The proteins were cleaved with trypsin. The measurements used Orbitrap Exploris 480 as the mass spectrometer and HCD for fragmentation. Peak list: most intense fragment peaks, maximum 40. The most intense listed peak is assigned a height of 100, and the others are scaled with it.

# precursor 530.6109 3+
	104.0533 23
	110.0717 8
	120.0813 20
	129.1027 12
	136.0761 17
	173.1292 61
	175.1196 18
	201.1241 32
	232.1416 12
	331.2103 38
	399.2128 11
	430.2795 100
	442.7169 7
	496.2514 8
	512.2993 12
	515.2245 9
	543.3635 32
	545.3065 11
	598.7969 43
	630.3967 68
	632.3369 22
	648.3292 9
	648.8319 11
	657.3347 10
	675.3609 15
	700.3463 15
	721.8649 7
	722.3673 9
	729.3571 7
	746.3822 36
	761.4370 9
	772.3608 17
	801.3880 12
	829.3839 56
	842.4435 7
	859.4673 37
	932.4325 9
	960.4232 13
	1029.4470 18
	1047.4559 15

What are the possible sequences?
LDRNTGN[+0.9840]GMSIVVGR (prob. 95%)

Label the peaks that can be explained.
mz,ion
104.0533,imm. M
175.1196,y1
201.1241,a2
232.1416,y2
331.2103,y3
430.2795,y4
515.2245,b10-H2O 2+
543.3635,y5
630.3967,y6
657.3347,b6
761.4370,y7
772.3608,b7
801.3880,a8
829.3839,b8
932.4325,a9
960.4232,b9
1029.4470,b10-H2O
1047.4559,b10

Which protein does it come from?
Aspartate-semialdehyde dehydrogenase (asd, Q6LXG0, Methanococcus maripaludis), residues 296 to 310.

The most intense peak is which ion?
The peak at m/z 430.2795 comes from y4, that is, the last 4 residues (VVGR), charge 1+.

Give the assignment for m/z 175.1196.
What appears at m/z 175.1196 is y1, namely the last residue (R), charge 1+.

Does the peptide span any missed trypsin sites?
The chain stayed uncut after R3, which makes 1.